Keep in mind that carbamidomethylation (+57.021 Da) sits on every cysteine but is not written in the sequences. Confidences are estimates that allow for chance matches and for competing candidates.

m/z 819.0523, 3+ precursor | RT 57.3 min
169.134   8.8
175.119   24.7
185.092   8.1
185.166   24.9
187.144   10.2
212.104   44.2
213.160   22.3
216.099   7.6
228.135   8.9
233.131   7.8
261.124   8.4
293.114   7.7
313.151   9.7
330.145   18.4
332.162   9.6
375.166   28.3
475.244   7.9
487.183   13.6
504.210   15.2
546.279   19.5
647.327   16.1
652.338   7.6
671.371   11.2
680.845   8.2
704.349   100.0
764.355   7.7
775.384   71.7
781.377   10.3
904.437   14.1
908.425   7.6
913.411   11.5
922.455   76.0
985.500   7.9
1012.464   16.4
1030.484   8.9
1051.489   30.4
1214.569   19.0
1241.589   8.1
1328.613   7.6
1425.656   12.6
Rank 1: IVVNNEEMTPNYEFAGTANWR (99%)
Molecular formula: C108H159N29O35S
Calculated mass: 2454.1274 Da
Error: +3.1 ppm
Explained intensity: 77%
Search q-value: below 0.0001
Measured neutral mass: 2454.135 Da
Identified fragments:
169.134   8.8 (?)
175.119   24.7 (y(1)+)
185.092   8.1 (?)
185.166   24.9 (a(2)+)
187.144   10.2 (?)
212.104   44.2 (int(PN))
213.160   22.3 (b(2)+)
216.099   7.6 (?)
228.135   8.9 (?)
233.131   7.8 (?)
261.124   8.4 (?)
293.114   7.7 (int(YE))
313.151   9.7 (int(TPN))
330.145   18.4 (?)
332.162   9.6 (?)
375.166   28.3 (int(PNY))
475.244   7.9 (y(3)+)
487.183   13.6 (?)
504.210   15.2 (int(PNYE))
546.279   19.5 (y(4)+)
647.327   16.1 (y(5)+)
652.338   7.6 (b(6)-NH3+)
671.371   11.2 (?)
680.845   8.2 (?)
704.349   100.0 (y(6)+)
764.355   7.7 (?)
775.384   71.7 (y(7)+)
781.377   10.3 (b(7)-NH3+)
904.437   14.1 (y(8)-H2O+)
908.425   7.6 (?)
913.411   11.5 (?)
922.455   76.0 (y(8)+)
985.500   7.9 (?)
1012.464   16.4 (?)
1030.484   8.9 (b(9)+)
1051.489   30.4 (y(9)+)
1214.569   19.0 (y(10)+)
1241.589   8.1 (b(11)+)
1328.613   7.6 (y(11)+)
1425.656   12.6 (y(12)+)

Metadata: The protease used was trypsin. Which fragmentation method? HCD.